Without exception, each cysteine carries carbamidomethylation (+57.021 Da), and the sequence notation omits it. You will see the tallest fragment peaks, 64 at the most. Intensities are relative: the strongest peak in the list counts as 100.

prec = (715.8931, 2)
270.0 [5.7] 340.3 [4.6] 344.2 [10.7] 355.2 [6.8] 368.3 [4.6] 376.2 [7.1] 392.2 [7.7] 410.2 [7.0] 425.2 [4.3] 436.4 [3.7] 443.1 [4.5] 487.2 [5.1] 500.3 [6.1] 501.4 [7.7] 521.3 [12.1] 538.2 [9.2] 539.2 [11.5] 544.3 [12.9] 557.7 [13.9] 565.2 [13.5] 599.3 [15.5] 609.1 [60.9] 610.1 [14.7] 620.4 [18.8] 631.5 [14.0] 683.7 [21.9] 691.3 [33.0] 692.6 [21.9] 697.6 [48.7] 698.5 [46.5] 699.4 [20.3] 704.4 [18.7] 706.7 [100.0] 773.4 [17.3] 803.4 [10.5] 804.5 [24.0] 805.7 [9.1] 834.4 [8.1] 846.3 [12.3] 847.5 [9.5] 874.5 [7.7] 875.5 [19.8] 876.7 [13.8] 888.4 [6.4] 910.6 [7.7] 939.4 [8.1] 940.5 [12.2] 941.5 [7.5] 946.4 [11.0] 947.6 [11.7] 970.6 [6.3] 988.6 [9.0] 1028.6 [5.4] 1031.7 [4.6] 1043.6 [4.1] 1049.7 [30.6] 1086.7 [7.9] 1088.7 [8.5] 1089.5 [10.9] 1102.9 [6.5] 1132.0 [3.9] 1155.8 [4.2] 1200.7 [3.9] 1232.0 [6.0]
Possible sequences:
* EAGAGGLAIAVEGPSK(+4.03)	almost certain, 99%
Mods: a SILAC label on K16 | Elemental formula: C61H99[2H]4N17O22 | Precursor mass error: +0.1 ppm | Cleavages seen: 7 of 15 | Species: Homo sapiens | Measured neutral mass: 1429.772 Da | Stretches of unproven order: E1-G6, G13-K16
Fragment matches: 368.3 is b5-18, 392.2 is y4, 425.2 is b6-18, 443.1 is b6, 521.3 is y5, 539.2 is b7-17, 599.3 is a8, 620.4 is y6, 691.3 is y7, 706.7 is prec-18^2+, 804.5 is y8, 805.7 is y8 isotope, 875.5 is y9, 876.7 is y9 isotope, 910.6 is b11, 970.6 is y10-18, 988.6 is y10, 1028.6 is y11-17, 1155.8 is y13-18

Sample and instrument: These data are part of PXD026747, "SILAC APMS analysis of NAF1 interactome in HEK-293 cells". The sample was taken from Homo sapiens. Recorded for this sample: strain: Flp-In T-REx 293; material: cells; time: 3 h induction. Protein digestion was performed with trypsin. The peptides were measured on LTQ Orbitrap Elite. Fragment masses are of low resolution, good to about 0.5 m/z.